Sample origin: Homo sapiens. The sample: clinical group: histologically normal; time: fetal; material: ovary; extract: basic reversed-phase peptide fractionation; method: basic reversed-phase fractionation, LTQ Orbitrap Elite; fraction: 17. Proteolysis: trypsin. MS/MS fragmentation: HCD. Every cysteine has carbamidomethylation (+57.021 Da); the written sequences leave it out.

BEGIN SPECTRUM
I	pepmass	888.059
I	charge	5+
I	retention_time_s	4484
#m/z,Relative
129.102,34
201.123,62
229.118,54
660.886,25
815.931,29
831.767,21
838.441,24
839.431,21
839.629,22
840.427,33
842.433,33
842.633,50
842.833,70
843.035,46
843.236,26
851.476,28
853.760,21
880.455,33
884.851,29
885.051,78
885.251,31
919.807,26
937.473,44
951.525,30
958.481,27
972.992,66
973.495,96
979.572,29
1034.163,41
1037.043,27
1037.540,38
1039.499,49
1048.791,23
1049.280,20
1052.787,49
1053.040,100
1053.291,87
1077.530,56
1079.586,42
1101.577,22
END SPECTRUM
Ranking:
1) VEPLRNELQKLEDDAKDNQQKANEVEQMIRDLEASIAR - strong
PTMs: none | Theoretical neutral mass: 4435.2402 Da | Bonds covered: 11 of 37 | Precursor neutral mass: 4435.259 Da
Ion assignments:
201.123,a2
229.118,b2
660.886,b11 2+
815.931,y14 2+
838.441,b7
840.427,b14 2+
842.433,y36 5+
842.633,y36 5+ isotope
842.833,y36 5+ 2nd isotope
843.035,y36 5+ 3rd isotope
880.455,y15 2+
919.807,y24 3+
937.473,y16 2+
951.525,b8
972.992,y17 2+
973.495,y17 2+ isotope
1037.043,y18 2+
1037.540,y18 2+ isotope
1039.499,y27 3+
1079.586,b9